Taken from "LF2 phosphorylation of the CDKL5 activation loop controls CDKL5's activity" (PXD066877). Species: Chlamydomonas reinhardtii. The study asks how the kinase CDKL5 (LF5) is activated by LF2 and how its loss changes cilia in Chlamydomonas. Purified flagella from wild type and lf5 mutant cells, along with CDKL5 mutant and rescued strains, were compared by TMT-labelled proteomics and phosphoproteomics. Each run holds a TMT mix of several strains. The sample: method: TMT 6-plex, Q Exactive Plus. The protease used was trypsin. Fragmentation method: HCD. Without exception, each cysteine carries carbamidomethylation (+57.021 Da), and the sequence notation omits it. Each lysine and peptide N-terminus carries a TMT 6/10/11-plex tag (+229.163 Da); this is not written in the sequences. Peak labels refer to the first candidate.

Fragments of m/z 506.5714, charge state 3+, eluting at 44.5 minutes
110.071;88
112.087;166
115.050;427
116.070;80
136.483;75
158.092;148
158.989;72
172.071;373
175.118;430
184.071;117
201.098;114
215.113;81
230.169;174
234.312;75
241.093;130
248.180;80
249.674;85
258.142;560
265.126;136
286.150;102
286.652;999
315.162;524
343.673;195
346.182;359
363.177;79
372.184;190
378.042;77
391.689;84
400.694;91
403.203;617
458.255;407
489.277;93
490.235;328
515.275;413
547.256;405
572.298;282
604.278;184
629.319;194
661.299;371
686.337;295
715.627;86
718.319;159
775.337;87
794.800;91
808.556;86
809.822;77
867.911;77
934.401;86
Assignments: immonium R-NH3 (112.087), internal GG (115.050), y1-NH3+ (158.092), internal GGG (172.071), y1+ (175.118), y2-NH3+ (215.113), tag ion (230.169), y7-H2O++ (265.126), y4+ (346.182), y5+ (403.203), b4+ (458.255), y6+ (490.235), b5+ (515.275), y7+ (547.256), b6+ (572.298), y8+ (604.278), b7+ (629.319), y9+ (661.299), b8+ (686.337), y10+ (718.319), y11+ (775.337)
Top candidate: GGGGGGGGGGGGGGSGGGGR, probability 0.99
Formula: C53[13C]4H93N24[15N]O24 | Calculated mass: 1516.6930 Da | Precursor error: -0.4 ppm | Intensity explained: 58% | Bond coverage: 14 of 19 | Protein: Uncharacterized protein (CHLRE_16g654800v5, A0A2K3CT47) | Protein positions: 334-353 | Taxon: Chlamydomonas reinhardtii | Precursor neutral mass: 1516.692 Da | Order taken from the database: G1-G4